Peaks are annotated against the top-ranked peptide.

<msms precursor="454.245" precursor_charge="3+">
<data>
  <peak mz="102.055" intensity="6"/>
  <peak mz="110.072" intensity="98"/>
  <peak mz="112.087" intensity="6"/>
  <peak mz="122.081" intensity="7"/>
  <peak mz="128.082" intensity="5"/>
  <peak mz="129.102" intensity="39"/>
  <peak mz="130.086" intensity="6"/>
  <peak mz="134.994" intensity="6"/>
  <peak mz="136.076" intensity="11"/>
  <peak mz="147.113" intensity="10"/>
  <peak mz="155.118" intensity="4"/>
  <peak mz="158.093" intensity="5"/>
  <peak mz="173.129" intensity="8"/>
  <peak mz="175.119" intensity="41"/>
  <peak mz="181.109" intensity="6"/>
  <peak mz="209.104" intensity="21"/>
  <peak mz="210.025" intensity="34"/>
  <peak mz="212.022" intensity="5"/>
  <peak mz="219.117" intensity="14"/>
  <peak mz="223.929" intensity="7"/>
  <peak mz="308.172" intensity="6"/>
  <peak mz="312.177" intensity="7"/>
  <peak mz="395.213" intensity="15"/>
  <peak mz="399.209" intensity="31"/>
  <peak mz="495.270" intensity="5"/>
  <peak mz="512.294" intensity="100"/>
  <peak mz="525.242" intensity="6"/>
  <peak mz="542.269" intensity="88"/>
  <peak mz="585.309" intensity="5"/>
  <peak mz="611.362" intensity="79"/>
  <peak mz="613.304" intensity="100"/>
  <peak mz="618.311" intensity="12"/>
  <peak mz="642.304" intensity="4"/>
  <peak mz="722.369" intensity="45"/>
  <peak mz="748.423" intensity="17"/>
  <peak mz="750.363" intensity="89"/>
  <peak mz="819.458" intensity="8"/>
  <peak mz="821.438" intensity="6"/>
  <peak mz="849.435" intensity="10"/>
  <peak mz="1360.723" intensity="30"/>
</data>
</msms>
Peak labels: 175.119 is y1 +R, 312.177 is y2 +H, 399.209 is y3 +S, 512.294 is y4 +I, 611.362 is y5 +V, 748.423 is y6 +H, 819.458 is y7 +A, 542.269 is b5, 613.304 is b6 +A, 750.363 is b7 +H, 849.435 is b8 +V, 158.093 is y1-NH3, 495.270 is y4-NH3, 525.242 is b5-NH3, 585.309 is a6, 722.369 is a7, 821.438 is a8, 1360.723 is parent, 181.109 is internal AH-CO, 209.104 is internal AH, 308.172 is internal AHV, 110.072 is immonium H, 112.087 is immonium R-NH3
Matches: {"RVNGDAHVISHR": "99%"}
Modified residues: none
Calculated monoisotopic mass: 1359.7120 Da
Matched intensity: 81%
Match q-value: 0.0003
Source protein: Phosphatidylethanolamine N-methyltransferase (CHO2, P05374)
Position in protein: 846-857
Observed mass: 1359.713 Da

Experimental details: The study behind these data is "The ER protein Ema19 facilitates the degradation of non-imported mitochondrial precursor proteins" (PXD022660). Species in the dataset: Chlamydomonas reinhardtii and Saccharomyces cerevisiae. The sample: material: cell lysate; medium: full medium with 2% glucose; extract: GFP-Trap co-immunoprecipitation, on-bead tryptic digest. Enzymatic digestion was performed using trypsin. Instrument: Q Exactive HF. Processing: isotope clusters collapsed and converted to charge 1; other peaks left as measured.